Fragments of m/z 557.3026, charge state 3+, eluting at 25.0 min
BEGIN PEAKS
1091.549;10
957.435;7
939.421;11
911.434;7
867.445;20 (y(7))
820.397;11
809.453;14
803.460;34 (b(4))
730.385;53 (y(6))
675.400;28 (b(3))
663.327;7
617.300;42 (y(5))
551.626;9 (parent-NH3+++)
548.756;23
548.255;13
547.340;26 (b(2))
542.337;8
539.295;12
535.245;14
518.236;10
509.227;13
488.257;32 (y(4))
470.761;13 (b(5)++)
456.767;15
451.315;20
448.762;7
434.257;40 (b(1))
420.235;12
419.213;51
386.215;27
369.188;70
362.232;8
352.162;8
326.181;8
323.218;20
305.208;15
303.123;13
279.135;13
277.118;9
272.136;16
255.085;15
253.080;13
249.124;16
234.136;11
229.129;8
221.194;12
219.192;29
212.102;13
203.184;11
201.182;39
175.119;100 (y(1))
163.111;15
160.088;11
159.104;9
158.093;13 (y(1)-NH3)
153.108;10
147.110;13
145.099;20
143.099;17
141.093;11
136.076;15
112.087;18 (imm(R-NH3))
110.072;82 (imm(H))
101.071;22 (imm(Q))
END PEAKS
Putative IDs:
- [+304.2054]-ELQQHLEGQQR (99%)
Elemental formula: C63[13C]7H116N23[15N]O23 | Calculated monoisotopic mass: 1668.8850 Da | Precursor mass error: +0.6 ppm | Matched intensity: 41% | Backbone bonds with an ion: 8 of 10 | Organism: Penaeus vannamei

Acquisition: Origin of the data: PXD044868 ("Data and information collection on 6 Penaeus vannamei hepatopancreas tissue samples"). Species of origin: Penaeus vannamei. Conditions of this sample: material: hepatopancreas; treatment: white spot syndrome virus infection; time: 12 h post infection. Digestion: trypsin. Measurements were performed with Q Exactive HF as the instrument.